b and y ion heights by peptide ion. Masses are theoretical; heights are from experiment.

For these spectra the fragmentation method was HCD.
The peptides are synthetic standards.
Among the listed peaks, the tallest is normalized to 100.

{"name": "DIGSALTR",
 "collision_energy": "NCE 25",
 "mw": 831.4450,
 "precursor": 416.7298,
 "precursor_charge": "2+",
 "Mz": [175.119, 229.118, 230.648, 274.164, 276.167, 286.140, 302.674, 359.216, 373.172, 389.251, 444.209, 460.288, 547.320, 557.293, 604.341],
 "RelativeIntensity": [1, 18, 1, 1, 2, 3, 1, 1, 1, 4, 1, 7, 7, 1, 100],
 "ion": ["y1", "b2", "y4^2", "y5^2", "y2", "b3", "y6^2", "y7^2", "b4", "y3", "b5", "y4", "y5", "b6", "y6"]}

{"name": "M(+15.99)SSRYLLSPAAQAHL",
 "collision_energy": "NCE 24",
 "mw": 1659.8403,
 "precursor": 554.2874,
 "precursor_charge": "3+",
 "Mz": [132.102, 235.075, 269.161, 321.139, 340.198, 354.195, 377.681, 397.711, 434.223, 454.253, 468.257, 477.739, 526.266, 539.294, 561.784, 610.331, 641.271, 670.378, 707.383, 713.894, 754.355, 757.410, 794.416, 867.439, 907.500, 954.471],
 "RelativeIntensity": [4, 2, 5, 5, 4, 100, 21, 33, 21, 1, 4, 24, 4, 17, 2, 16, 7, 1, 74, 2, 27, 3, 26, 29, 6, 32],
 "ion": ["y1", "b2", "y2", "b5^2", "y3", "y7^2", "b6^2", "y8^2", "b7^2", "y9^2", "y4", "b8^2", "b9^2", "y5", "b10^2", "y6", "b5", "y12^2", "y7", "y13^2", "b6", "y14^2", "y8", "b7", "y9", "b8"]}

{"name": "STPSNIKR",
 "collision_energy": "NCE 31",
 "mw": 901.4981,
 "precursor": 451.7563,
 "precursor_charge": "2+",
 "Mz": [175.119, 189.087, 303.214, 309.190, 357.716, 408.240, 416.298, 530.341, 617.373, 714.426],
 "RelativeIntensity": [27, 19, 3, 4, 100, 5, 4, 11, 29, 89],
 "ion": ["y1", "b2", "y2", "y5^2", "y6^2", "y7^2", "y3", "y4", "y5", "y6"]}

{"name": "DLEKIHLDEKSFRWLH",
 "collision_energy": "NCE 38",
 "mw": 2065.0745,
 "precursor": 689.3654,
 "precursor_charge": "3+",
 "Mz": [156.077, 229.118, 269.161, 358.161, 368.703, 379.708, 423.224, 425.245, 455.240, 482.759, 486.256, 487.272, 551.793, 599.340, 609.307, 611.341, 665.849, 734.378, 736.399, 758.410, 790.920, 806.428, 845.442, 849.483, 854.968, 899.468, 964.510, 973.537, 1102.579, 1217.606, 1330.690, 1467.749],
 "RelativeIntensity": [100, 31, 8, 9, 1, 1, 2, 1, 4, 2, 3, 4, 4, 10, 3, 4, 7, 12, 8, 8, 3, 2, 25, 1, 1, 1, 2, 9, 9, 16, 13, 3],
 "ion": ["y1", "b2", "y2", "b3", "b6^2", "y5^2", "y6^2", "b7^2", "y3", "b8^2", "b4", "y7^2", "y8^2", "b5", "y9^2", "y4", "y10^2", "y11^2", "b6", "y5", "y12^2", "b13^2", "y6", "b7", "y13^2", "b14^2", "b8", "y7", "y8", "y9", "y10", "y11"]}

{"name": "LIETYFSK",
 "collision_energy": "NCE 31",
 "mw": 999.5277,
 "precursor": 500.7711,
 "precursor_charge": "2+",
 "Mz": [147.113, 227.175, 234.145, 381.213, 544.277, 645.324, 774.367, 887.451],
 "RelativeIntensity": [33, 25, 15, 22, 14, 28, 100, 25],
 "ion": ["y1", "b2", "y2", "y3", "y4", "y5", "y6", "y7"]}

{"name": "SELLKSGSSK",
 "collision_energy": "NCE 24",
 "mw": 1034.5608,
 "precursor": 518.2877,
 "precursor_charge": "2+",
 "Mz": [147.113, 217.082, 234.145, 297.166, 321.177, 330.166, 353.708, 378.198, 410.250, 443.250, 465.230, 474.772, 571.345, 593.325, 658.377, 706.409, 715.398, 802.430, 819.493, 889.463, 948.536],
 "RelativeIntensity": [11, 73, 6, 1, 2, 60, 3, 7, 100, 17, 40, 13, 2, 59, 3, 53, 1, 3, 41, 4, 1],
 "ion": ["y1", "b2", "y2", "y6^2", "y3", "b3", "y7^2", "y4", "y8^2", "b4", "y5", "y9^2", "b5", "y6", "b6", "y7", "b7", "b8", "y8", "b9", "y9"]}

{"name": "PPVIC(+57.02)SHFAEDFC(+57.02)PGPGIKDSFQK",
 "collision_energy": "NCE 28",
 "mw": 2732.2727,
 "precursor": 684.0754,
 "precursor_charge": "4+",
 "Mz": [147.113, 294.181, 396.197, 422.240, 469.731, 505.250, 509.272, 510.280, 538.790, 569.771, 587.317, 624.299, 627.285, 648.305, 654.328, 667.332, 700.819, 740.866, 742.343, 752.394, 780.834, 791.387, 798.380, 814.040, 847.063, 862.901, 879.414, 898.420, 922.499, 938.455, 971.954, 1019.552, 1076.573, 1173.626],
 "RelativeIntensity": [35, 8, 52, 8, 47, 33, 19, 61, 9, 26, 74, 14, 100, 13, 14, 24, 44, 21, 25, 20, 50, 39, 27, 14, 12, 38, 72, 70, 15, 15, 21, 24, 15, 30],
 "ion": ["y1", "b3", "b7^2", "y3", "b8^2", "b9^2", "y4", "y9^2", "y10^2", "b10^2", "y11^2", "y5", "b11^2", "y17^3", "b6", "y12^2", "b12^2", "y13^2", "b20^3", "y6", "b13^2", "b7", "y14^2", "y21^3", "y22^3", "y15^2", "y23^3", "y16^2", "y8", "b8", "y17^2", "y9", "y10", "y11"]}

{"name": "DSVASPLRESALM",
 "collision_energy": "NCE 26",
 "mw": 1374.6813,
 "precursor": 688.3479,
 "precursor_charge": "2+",
 "Mz": [150.058, 203.066, 263.142, 302.135, 334.180, 373.172, 421.212, 458.750, 460.204, 478.246, 502.266, 521.762, 537.784, 550.254, 557.280, 587.318, 613.822, 670.341, 706.355, 819.439, 826.442, 916.492, 955.484, 1003.524, 1042.516, 1074.561, 1113.553, 1173.630, 1226.638],
 "RelativeIntensity": [34, 10, 48, 34, 3, 32, 1, 11, 21, 3, 5, 7, 3, 1, 19, 4, 14, 4, 6, 3, 5, 100, 4, 67, 10, 56, 81, 3, 25],
 "ion": ["y1", "b2", "y2", "b3", "y3", "b4", "y4", "y8^2", "b5", "b9^2", "y9^2", "b10^2", "y10^2", "y5", "b11^2", "y11^2", "b12^2", "b7", "y6", "y7", "b8", "y8", "b9", "y9", "b10", "y10", "b11", "y11", "b12"]}

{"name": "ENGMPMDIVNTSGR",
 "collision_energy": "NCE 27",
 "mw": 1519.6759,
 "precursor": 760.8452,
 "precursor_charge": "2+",
 "Mz": [175.119, 244.093, 301.114, 420.220, 432.155, 534.263, 545.271, 610.792, 633.331, 746.416, 861.442, 992.483, 1089.536, 1277.598],
 "RelativeIntensity": [5, 4, 31, 4, 4, 9, 38, 4, 10, 11, 9, 7, 100, 6],
 "ion": ["y1", "b2", "b3", "y4", "b4", "y5", "y10^2", "y11^2", "y6", "y7", "y8", "y9", "y10", "y12"]}

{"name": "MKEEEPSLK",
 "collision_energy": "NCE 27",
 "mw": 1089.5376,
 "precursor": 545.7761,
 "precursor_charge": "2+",
 "Mz": [147.113, 260.143, 260.197, 347.229, 389.185, 416.181, 444.282, 480.256, 518.228, 573.324, 647.271, 702.367, 744.323, 831.409, 944.439, 959.504],
 "RelativeIntensity": [8, 27, 3, 1, 11, 1, 25, 44, 4, 8, 8, 20, 1, 100, 7, 14],
 "ion": ["y1", "b2", "y2", "y3", "b3", "b7^2", "y4", "y8^2", "b4", "y5", "b5", "y6", "b6", "y7", "b8", "y8"]}

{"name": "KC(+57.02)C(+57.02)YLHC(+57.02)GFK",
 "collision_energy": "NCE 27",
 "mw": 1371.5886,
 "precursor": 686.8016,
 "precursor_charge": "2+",
 "Mz": [147.113, 289.133, 294.181, 351.203, 431.689, 449.164, 511.233, 511.704, 540.215, 542.739, 612.227, 613.749, 622.754, 648.292, 725.311, 761.376, 862.370, 924.440, 1022.401, 1079.422, 1084.470, 1226.490, 1244.501],
 "RelativeIntensity": [12, 19, 9, 19, 2, 5, 44, 5, 15, 4, 5, 29, 100, 44, 13, 26, 26, 25, 13, 7, 66, 17, 76],
 "ion": ["y1", "b2", "y2", "y3", "b6^2", "b3", "y4", "b7^2", "b8^2", "y8^2", "b4", "b9^2", "y9^2", "y5", "b5", "y6", "b6", "y7", "b7", "b8", "y8", "b9", "y9"]}

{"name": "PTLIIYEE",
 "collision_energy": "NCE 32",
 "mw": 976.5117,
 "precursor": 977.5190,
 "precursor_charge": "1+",
 "Mz": [148.060, 199.108, 277.103, 312.192, 425.276, 440.166, 538.360, 553.250, 666.334, 701.423, 830.466],
 "RelativeIntensity": [1, 23, 3, 100, 85, 4, 15, 1, 1, 3, 1],
 "ion": ["y1", "b2", "y2", "b3", "b4", "y3", "b5", "y4", "y5", "b6", "b7"]}